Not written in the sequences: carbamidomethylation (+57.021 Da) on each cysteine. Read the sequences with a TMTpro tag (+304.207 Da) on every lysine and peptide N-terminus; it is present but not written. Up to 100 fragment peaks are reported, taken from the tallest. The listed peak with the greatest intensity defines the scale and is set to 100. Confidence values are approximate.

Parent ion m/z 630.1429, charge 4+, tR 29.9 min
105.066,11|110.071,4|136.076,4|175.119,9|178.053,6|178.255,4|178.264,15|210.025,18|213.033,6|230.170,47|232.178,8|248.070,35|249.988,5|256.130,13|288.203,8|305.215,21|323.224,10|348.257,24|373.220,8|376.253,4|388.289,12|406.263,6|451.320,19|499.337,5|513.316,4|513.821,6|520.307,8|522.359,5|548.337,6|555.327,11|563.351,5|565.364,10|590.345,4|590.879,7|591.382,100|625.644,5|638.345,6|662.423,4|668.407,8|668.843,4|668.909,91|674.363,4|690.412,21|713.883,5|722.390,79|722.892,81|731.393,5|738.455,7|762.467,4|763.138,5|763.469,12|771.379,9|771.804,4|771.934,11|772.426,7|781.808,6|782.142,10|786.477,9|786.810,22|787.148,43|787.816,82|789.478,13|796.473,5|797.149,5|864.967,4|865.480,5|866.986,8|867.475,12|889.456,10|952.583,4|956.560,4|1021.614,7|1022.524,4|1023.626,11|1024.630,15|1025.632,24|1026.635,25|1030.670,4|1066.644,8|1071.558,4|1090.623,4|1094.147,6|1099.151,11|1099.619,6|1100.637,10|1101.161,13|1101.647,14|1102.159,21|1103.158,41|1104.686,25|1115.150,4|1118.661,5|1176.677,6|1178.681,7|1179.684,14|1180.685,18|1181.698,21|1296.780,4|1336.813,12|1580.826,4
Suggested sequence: TNAVVKDPSKNK
Est. probability: 0.99
Elemental formula: C87[13C]28H197N21[15N]8O31; Monoisotopic mass: 2516.5432 Da; Mass error: -0.3 ppm; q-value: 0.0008; Measured neutral mass: 2516.542 Da
Fragment annotation: y1 at 451.320; y2 at 565.364; y3 2+ at 499.337; y5 2+ at 591.382; y6 at 1296.780; b1 at 406.263; b2 at 520.307; b4 at 690.412; b5 at 789.478; b7 at 1336.813; b7 2+ at 668.909; y2-NH3 at 548.337; a3 at 563.351; prec-H2O 4+ at 625.644; whole tag at 305.215

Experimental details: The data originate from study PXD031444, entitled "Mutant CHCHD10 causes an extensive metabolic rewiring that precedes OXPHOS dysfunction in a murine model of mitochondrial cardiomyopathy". The sample under study is from Mus musculus. Sample conditions: material: heart. Protease used: trypsin. Mass spectrometer: Orbitrap Fusion Lumos. Fragmentation method: HCD.